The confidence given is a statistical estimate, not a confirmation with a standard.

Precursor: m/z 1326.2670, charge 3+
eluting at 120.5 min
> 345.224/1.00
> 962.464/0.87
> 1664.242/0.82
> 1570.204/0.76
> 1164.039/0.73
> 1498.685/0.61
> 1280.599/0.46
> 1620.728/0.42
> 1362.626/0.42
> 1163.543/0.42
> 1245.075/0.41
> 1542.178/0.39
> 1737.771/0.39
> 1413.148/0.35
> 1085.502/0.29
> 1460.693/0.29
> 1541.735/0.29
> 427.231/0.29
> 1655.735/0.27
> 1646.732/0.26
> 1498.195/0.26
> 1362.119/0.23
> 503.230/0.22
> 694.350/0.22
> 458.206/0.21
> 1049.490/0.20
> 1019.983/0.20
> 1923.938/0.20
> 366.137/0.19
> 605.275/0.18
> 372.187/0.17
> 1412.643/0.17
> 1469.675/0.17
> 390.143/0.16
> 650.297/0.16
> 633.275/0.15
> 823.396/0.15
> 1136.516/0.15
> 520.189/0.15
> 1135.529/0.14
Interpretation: LSGNMFSTGSGNTYAYGVMDSGYRPNLSPEEAYDLGR
Conf.: almost certain
Elemental formula: C171H254N46O60S2
Matched intensity: 84%
Protein match: Proteasome subunit beta type-8 (PSMB8, P28062)
Position in protein: 193-229
Observed mass: 3975.779 Da
Assignments:
> 345.224/1.00 y3
> 962.464/0.87 y17++
> 1664.242/0.82 y31++
> 1570.204/0.76 y29++
> 1164.039/0.73 y21++ iso1
> 1498.685/0.61 y27++ iso1
> 1280.599/0.46 y23++
> 1620.728/0.42 y30++
> 1362.626/0.42 y24++ iso1
> 1163.543/0.42 y21++
> 1245.075/0.41 y22++
> 1542.178/0.39 n/a
> 1737.771/0.39 y32++
> 1413.148/0.35 y25++ iso1
> 1085.502/0.29 y19++
> 1460.693/0.29 y13
> 1541.735/0.29 n/a
> 427.231/0.29 n/a
> 1655.735/0.27 y31-NH3++
> 1646.732/0.26 n/a
> 1498.195/0.26 y27++
> 1362.119/0.23 y24++
> 503.230/0.22 b5
> 694.350/0.22 y6
> 458.206/0.21 n/a
> 1049.490/0.20 y9
> 1019.983/0.20 y18++
> 1923.938/0.20 y17
> 366.137/0.19 n/a
> 605.275/0.18 n/a
> 372.187/0.17 b4
> 1412.643/0.17 y25++
> 1469.675/0.17 y26++
> 390.143/0.16 internal SGNM
> 650.297/0.16 b6
> 633.275/0.15 b6-NH3
> 823.396/0.15 y7
> 1136.516/0.15 y10
> 520.189/0.15 n/a
> 1135.529/0.14 n/a

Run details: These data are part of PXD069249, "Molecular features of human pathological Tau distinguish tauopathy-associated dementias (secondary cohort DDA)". The sample is from Homo sapiens. Brain homogenised, sarkosyl-insoluble fraction isolated, FASP digestion with trypsin, C18 desalting; nanoLC (120 min gradient, C18) on Q Exactive, label-free DDA with HCD. Conditions of this sample: material: brain tissue, Brodmann area 39; extract: sarkosyl-insoluble fraction; clinical group: progressive supranuclear palsy. enzyme=trypsin. Instrument used: Q Exactive HF. Fragmentation used: HCD.